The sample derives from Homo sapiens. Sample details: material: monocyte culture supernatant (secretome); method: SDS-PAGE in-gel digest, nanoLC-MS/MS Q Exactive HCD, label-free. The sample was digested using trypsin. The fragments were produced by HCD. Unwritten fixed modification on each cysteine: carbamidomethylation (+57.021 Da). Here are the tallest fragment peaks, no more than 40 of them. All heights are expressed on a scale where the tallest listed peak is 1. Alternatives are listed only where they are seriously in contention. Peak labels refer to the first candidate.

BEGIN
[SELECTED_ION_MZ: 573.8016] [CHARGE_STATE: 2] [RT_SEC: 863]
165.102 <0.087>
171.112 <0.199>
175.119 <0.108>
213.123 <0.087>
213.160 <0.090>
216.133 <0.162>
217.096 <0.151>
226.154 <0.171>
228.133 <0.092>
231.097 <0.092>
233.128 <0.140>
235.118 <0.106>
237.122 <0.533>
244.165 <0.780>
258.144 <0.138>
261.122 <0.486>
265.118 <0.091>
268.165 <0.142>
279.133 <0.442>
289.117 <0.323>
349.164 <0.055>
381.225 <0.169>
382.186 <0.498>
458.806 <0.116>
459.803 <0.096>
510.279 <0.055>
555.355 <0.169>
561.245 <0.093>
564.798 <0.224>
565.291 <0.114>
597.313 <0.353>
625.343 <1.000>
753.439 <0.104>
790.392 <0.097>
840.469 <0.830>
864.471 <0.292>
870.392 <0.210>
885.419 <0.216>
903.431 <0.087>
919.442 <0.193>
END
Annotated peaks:
  244.165 y2 +PK
  381.225 y3 +H
  625.343 y5 +PF
  753.439 y6 +K
  840.469 y7 +S
  903.431 b7
  226.154 y2-H2O
  510.279 y4-H2O
  289.117 b2-H2O
  885.419 b7-H2O
  279.133 a2
  564.798 p-H2O++
  565.291 p-NH3++
  216.133 internal SK
  235.118 internal HP
  382.186 internal PFH
Putative peptide: [Acetyl]-TYSKPFHPK
Certainty: 99%
Also possible: none close
Chemical formula: C55H79N13O14; Calculated mass: 1145.5869 Da; Error: +1.5 ppm; Bonds covered: 5 of 8; Order not shown by the fragments: T1-Y2, P5-F6, P8-K9